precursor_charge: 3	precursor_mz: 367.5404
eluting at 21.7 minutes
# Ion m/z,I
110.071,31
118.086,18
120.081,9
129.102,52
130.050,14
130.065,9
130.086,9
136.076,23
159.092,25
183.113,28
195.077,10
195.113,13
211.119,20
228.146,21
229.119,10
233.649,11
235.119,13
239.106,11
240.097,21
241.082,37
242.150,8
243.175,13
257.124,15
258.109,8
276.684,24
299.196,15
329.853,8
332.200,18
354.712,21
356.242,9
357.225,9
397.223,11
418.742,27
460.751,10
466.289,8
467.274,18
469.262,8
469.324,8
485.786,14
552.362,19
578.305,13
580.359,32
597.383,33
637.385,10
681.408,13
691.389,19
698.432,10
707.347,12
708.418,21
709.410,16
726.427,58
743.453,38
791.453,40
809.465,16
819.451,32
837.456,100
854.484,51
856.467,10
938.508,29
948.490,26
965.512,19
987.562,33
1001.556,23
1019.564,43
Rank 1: ARKLQEQEV (99%)
Molecular formula: C46H81N15O16 | Share of listed intensity explained: 35% | Cleavages seen: 7 of 8 | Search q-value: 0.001 | Organism: Homo sapiens | Neutral mass: 1099.599 Da
Fragment assignments:
ion	m/z
y1	118.086
b2-NH3	211.119
b2	228.146
y2-H2O	229.119
b5++	299.196
b6-H2O++	354.712
b3	356.242
b7-H2O++	418.742
b4	469.324
b5-NH3	580.359
b5	597.383
a6	698.432
b6-H2O	708.418
b6	726.427
b7-NH3	837.456
b7	854.484
b8-H2O	965.512

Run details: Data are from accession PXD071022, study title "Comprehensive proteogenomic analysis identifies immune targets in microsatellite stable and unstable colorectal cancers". The sample comes from Homo sapiens. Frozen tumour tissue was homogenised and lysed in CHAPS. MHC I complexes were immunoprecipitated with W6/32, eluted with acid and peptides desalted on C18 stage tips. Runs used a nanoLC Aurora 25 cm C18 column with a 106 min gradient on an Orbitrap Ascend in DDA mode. Conditions of this sample: material: primary tumor tissue (large intestine); clinical group: colorectal adenocarcinoma; extract: HLA class I peptides (W6/32 immunoprecipitation). Protease: none. Instrument of acquisition: Orbitrap Ascend.